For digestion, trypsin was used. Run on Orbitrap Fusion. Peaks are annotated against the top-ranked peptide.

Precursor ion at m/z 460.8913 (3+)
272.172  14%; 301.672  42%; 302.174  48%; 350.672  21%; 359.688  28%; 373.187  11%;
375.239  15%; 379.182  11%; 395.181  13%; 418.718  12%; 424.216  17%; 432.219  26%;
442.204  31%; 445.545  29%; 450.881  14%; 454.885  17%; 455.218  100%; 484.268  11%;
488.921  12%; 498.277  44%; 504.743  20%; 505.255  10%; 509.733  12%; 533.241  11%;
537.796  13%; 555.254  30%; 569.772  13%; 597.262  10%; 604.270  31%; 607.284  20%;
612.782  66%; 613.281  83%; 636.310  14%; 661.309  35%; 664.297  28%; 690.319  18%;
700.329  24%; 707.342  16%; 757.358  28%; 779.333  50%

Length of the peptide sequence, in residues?
Length: 12 residues.

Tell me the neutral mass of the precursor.
1379.652 Da, calculated as (m/z − 1.00728) × 3.

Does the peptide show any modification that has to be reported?
Nope.

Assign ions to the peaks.
- 272.172: y2
- 301.672: y5^2
- 504.743: y9^2
- 612.782: y11^2
- 373.187: b3
- 607.284: b5
- 779.333: b7
- 555.254: b10^2
- 498.277: y4-17
- 350.672: y6-17^2
- 757.358: y7-17
- 379.182: y7-17^2
- 604.270: y11-17^2
- 442.204: b4-18
- 454.885: parent-18^3
- 455.218: parent-17^3
- 613.281: y11^2 iso1

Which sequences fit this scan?
  RSESFGDSSRPR [99%]

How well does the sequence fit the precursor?
The computed m/z is 460.8920; the error is therefore -1.5 ppm.

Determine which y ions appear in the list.
y2, y5, y9 and y11.